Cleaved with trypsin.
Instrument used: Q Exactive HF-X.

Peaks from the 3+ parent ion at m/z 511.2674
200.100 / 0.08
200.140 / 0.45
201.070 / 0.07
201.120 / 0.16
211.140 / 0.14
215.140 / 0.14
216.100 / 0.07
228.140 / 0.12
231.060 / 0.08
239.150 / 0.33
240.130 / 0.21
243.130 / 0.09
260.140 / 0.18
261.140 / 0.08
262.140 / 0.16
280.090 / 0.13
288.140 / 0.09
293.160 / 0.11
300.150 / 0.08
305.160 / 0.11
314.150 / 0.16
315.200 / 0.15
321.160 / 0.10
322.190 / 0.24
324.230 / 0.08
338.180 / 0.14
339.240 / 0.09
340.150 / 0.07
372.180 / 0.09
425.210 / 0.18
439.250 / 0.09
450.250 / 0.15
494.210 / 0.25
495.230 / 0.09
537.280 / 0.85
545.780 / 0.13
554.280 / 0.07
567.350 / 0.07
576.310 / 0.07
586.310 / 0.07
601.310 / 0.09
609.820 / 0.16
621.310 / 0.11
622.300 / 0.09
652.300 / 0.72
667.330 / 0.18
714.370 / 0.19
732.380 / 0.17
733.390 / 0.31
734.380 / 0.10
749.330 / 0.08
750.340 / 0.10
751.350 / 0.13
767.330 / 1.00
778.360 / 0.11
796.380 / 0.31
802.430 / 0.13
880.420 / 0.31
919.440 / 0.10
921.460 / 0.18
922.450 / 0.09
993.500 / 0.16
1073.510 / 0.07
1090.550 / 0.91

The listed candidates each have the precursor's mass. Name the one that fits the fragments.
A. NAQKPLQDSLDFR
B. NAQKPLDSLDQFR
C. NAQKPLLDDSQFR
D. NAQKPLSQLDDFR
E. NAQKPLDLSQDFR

It's C: NAQKPLLDDSQFR.

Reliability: confident
Fragment ions: 216.100 int. SQ; 231.060 int. DD; 260.140 y4-H2O++; 261.140 b5-H2O++; 305.160 y2-NH3+; 314.150 b3+; 322.190 y2+; 324.230 int. PLL; 339.240 int. KPL; 425.210 b4-NH3+; 450.250 y3+; 537.280 y4+; 545.780 y9++; 554.280 int. PLLDD; 601.310 y10-NH3++; 609.820 y10++; 652.300 y5+; 749.330 y6-H2O+; 767.330 y6+; 880.420 y7+; 993.500 y8+; 1073.510 y9-NH3+; 1090.550 y9+